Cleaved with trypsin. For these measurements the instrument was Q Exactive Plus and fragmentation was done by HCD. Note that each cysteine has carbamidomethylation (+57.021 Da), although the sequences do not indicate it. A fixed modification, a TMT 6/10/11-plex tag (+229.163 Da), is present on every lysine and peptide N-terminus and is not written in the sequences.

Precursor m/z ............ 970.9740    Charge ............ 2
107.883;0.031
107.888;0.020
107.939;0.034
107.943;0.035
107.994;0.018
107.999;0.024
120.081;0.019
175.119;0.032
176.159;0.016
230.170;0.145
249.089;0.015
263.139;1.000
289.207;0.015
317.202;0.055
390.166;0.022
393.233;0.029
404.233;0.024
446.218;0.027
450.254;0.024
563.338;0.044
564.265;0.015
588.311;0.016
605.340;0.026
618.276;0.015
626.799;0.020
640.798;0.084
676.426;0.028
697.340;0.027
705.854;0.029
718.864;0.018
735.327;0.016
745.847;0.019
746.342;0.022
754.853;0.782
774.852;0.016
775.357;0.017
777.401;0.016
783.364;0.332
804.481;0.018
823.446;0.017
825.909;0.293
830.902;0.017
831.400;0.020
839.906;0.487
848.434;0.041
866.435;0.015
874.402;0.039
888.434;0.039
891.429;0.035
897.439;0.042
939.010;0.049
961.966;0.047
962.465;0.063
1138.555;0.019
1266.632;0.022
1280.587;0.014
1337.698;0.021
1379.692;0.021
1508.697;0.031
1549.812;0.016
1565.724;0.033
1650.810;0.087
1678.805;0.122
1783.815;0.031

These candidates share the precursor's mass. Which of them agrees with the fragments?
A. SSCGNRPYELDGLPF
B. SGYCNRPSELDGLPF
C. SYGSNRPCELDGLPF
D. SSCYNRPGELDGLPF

Candidate A. b and y ion matches: 16 for A, 12 for B, 12 for C and 14 for D.

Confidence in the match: 99%
Explained peaks: {"y_2": 263.139, "b_1": 317.202, "b_2": 404.233, "b_3": 564.265, "b_5": 735.327, "b_6": 891.429, "b_9": 1280.587, "b_9^2+": 640.798, "b_10^2+": 697.340, "b_11": 1508.697, "b_11^2+": 754.853, "b_12": 1565.724, "b_12^2+": 783.364, "b_13": 1678.805, "b_13^2+": 839.906, "b_14^2+": 888.434, "b_6-NH3": 874.402, "b_11-H2O^2+": 745.847, "b_11-NH3^2+": 746.342, "b_12-NH3^2+": 774.852, "b_13-H2O^2+": 830.902, "b_13-NH3^2+": 831.400, "a_1": 289.207, "a_13": 1650.810, "prec-H2O^2+": 961.966, "prec-NH3^2+": 962.465, "int PYE": 390.166, "int PYELD": 618.276, "F immonium": 120.081, "whole tag": 230.170, "b_12-NH3^2+ M+1": 775.357}